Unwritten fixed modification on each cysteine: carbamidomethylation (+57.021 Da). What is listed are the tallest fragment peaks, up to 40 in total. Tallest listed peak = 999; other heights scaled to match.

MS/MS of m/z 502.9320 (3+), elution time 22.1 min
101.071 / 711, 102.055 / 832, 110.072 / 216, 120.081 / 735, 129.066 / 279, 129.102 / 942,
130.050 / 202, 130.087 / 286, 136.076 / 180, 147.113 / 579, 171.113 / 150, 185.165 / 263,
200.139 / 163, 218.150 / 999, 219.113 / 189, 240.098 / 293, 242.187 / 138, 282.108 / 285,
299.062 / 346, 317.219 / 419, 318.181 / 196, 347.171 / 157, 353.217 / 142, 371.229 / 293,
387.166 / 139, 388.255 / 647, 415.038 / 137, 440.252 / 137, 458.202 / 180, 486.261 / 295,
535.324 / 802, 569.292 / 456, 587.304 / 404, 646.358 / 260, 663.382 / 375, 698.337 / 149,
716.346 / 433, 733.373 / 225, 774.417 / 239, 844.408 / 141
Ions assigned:
ion	m/z
y1 +K	147.113
y2 +A	218.150
y3 +V	317.219
y4 +A	388.255
y5 +F	535.324
y6 +Q	663.382
b2 +KL	242.187
b3 +E	371.229
b4 +D	486.261
b5 +T	587.304
b6 +E	716.346
b7 +Q	844.408
y1-H2O	129.102
y1-NH3	130.087
y2-H2O	200.139
y6-NH3	646.358
y7-NH3	774.417
b3-H2O	353.217
b5-H2O	569.292
b6-H2O	698.337
AV internal	171.113
FA internal	219.113
FAV internal	318.181
QFA internal	347.171
imm(Q)	101.071
imm(E)	102.055
imm(F)	120.081
Putative peptide: KLEDTEQQFAVAK - 99%
Molecular formula: C66H107N17O23 | Calculated mass: 1505.7726 Da | Explained intensity: 79% | Bonds covered: 11 of 12 | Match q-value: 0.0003 | Order taken from the database: K1-L2

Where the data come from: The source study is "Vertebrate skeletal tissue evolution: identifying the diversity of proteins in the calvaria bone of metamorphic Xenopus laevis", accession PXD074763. Species sampled: Xenopus laevis. Sample conditions: material: calvaria bone (frontoparietal); time: stage NF60 (metamorphic tadpole). The digestion used trypsin. For these measurements the instrument was Q Exactive HF-X and fragmentation was done by HCD.